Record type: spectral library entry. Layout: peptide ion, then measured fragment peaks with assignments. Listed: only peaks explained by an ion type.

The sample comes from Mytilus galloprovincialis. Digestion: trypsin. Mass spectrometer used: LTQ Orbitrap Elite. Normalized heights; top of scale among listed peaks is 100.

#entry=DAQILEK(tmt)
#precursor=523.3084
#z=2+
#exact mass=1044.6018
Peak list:
101.069 <37%> <imm. Q>,
159.076 <41%> <a2>,
187.071 <36%> <b2>,
230.170 <28%> <cleaved tag>,
315.130 <29%> <b3>,
376.276 <43%> <y1>,
487.308 <9%> <y2-H2O>,
505.319 <65%> <y2>,
618.403 <100%> <y3>,
731.486 <30%> <y4>,
842.515 <3%> <y5-NH3>
Probability correct: 98%

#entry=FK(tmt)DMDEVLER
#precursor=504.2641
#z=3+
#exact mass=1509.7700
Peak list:
102.055 <7%> <imm. E>,
104.053 <15%> <imm. M>,
120.081 <100%> <imm. F>,
175.119 <27%> <y1>,
213.159 <4%> <internal-VL>,
217.082 <4%> <internal-DE-CO>,
219.080 <11%> <internal-DM-CO>,
230.170 <47%> <cleaved tag>,
243.133 <7%> <internal-LE>,
245.077 <10%> <internal-DE>,
247.075 <7%> <internal-DM>,
287.135 <11%> <y2-NH3>,
304.163 <9%> <y2>,
344.145 <10%> <internal-DEV>,
417.246 <23%> <y3>,
473.293 <19%> <internal-K(tmt)D>,
477.341 <4%> <a2>,
516.315 <21%> <y4>,
620.361 <73%> <b3>,
627.347 <14%> <y5-H2O>,
645.357 <25%> <y5>,
719.360 <5%> <internal-K(tmt)DMD>,
751.398 <6%> <b4>,
760.384 <59%> <y6>,
866.429 <7%> <b5>,
995.468 <7%> <b6>,
1006.446 <6%> <y8>
Probability correct: 99%